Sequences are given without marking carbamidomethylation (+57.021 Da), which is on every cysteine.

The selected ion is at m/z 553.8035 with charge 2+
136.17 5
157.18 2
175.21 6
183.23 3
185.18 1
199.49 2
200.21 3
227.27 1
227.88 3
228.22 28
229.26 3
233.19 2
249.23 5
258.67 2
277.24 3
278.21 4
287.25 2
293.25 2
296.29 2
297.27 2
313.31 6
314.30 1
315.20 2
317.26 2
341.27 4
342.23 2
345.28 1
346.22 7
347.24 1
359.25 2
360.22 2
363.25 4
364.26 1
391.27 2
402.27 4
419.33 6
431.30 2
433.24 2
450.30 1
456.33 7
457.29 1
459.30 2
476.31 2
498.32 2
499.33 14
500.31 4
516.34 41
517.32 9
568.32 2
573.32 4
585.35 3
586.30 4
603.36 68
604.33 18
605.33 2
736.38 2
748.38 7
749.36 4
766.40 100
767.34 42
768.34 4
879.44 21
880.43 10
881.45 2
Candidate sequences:
1) GGLLYSPPFR, probability 99%
Modifications: none | Chemical formula: C53H79N13O13 | Calculated mass: 1105.5920 Da | Mass error: +0.4 ppm | Explained intensity: 80% | Bond coverage: 6 of 9 | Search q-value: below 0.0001 | Protein match: Extracellular solute-binding protein, family 3 (Tery_1998, Q113S7) | Taxon: Trichodesmium erythraeum | Measured neutral mass: 1105.592 Da | Residues the ladder does not order: G1-L3, P8-F9
Peak assignments: imm. Y (136.17); y1 (175.21); a3 (200.21); b3 (228.22); a4 (313.31); b4 (341.27); y3-17 (402.27); y3 (419.33); a5 (476.31); y4-17 (499.33); y4-17 13C (500.31); y4 (516.34); y4 13C (517.32); b6-18 (573.32); y5-18 (585.35); y5-17 (586.30); y5 (603.36); y5 13C (604.33); y6-18 (748.38); y6 (766.40); y6 13C (767.34); y7 (879.44); y7 13C (880.43)

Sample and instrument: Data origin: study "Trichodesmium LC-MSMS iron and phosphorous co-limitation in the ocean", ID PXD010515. The sample was sourced from Trichodesmium erythraeum IMS101. Sample conditions: strain: IMS101. Enzyme: trypsin. Measured on Orbitrap Fusion. Fragment tolerance: 0.5 m/z.